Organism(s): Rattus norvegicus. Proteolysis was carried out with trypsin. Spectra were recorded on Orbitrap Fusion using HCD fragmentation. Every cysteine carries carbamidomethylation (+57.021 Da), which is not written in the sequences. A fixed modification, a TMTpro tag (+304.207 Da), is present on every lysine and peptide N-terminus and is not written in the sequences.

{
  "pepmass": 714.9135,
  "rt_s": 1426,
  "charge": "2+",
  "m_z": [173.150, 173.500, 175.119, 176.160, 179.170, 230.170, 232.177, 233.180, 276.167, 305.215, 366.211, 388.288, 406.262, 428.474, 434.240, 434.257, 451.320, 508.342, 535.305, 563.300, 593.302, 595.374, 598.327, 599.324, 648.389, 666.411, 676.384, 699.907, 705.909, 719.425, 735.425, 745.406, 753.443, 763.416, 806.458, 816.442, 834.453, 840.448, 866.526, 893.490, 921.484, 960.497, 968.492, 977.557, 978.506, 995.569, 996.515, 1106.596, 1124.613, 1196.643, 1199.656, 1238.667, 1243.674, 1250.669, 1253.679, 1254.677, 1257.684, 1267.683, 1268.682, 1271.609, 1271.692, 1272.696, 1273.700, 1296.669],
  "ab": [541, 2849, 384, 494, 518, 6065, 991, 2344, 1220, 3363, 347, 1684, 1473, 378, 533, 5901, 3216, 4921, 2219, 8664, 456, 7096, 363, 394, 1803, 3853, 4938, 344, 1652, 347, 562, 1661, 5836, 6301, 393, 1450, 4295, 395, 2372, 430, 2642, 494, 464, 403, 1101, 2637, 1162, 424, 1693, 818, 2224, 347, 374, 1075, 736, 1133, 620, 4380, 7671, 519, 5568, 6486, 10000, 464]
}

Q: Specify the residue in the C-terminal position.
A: Lysine, K.

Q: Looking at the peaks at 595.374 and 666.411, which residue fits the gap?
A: That is a gap of 71.037, so it matches alanine (A) (residue mass 71.037).

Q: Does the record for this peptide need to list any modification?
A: No modifications to list.

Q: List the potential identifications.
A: EELSASGK
Confidence: high

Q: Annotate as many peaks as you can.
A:
cleaved tag	305.215
a1	406.262
b1	434.257
y1	451.320
y2	508.342
a2	535.305
b2	563.300
y3	595.374
a3	648.389
y4	666.411
b3	676.384
parent-H2O^2	705.909
y5-H2O	735.425
b4-H2O	745.406
y5	753.443
b4	763.416
a5	806.458
b5-H2O	816.442
b5	834.453
y6	866.526
a6	893.490
b6	921.484
b7-H2O	960.497
y7-H2O	977.557
b7	978.506
y7	995.569

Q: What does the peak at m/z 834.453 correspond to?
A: The signal at m/z 834.453 is annotated b5: the first 5 residues (EELSA), charge 1+.